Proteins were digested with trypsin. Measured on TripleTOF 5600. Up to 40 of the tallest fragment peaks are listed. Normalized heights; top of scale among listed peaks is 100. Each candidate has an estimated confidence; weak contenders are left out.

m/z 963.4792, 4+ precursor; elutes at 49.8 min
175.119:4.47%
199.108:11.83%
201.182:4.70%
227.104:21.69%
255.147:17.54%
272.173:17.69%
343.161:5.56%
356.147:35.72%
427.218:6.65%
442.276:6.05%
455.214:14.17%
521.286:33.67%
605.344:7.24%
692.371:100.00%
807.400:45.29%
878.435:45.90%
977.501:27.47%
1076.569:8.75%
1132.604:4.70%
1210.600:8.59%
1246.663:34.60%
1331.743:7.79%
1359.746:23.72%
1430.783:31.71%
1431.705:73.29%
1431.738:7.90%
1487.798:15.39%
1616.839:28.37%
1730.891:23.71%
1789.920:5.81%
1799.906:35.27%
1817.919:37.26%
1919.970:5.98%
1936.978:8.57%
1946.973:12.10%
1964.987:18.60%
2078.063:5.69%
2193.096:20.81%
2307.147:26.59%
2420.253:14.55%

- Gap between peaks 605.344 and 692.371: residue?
  The peaks are 87.027 apart, matching serine (S) with residue mass 87.032.

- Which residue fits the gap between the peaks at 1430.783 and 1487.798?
  The step is 57.015; glycine (G) has residue mass 57.021 and matches it.

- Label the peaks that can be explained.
  175.119  y1
272.173  y2
442.276  y4
605.344  y5
692.371  y6
807.400  y7
878.435  y8
977.501  y9
1076.569  y10
1431.705  y13
521.286  b2
1246.663  b9
1359.746  b10
1430.783  b11
1487.798  b12
1616.839  b13
1730.891  b14
1817.919  b15
1964.987  b16
2078.063  b17
2193.096  b18
2307.147  b19
2420.253  b20
1210.600  b20 2+
255.147  y2-NH3
1799.906  b15-H2O
1946.973  b16-H2O
1789.920  a15
343.161  internal IDN
356.147  internal PEE
455.214  internal PEEV

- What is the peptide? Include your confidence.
  [iTRAQ8plex]-TDSRPSIANLAGENSFIDNLPEEVVAN[Deamidated]SYGLPR (prob. 99%)

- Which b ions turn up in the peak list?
  b2, b9, b10, b11, b12, b13, b14, b15, b16, b17, b18, b19 and b20.

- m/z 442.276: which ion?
  Ion y4 is the peak at m/z 442.276: the last 4 residues (GLPR), charge 1+.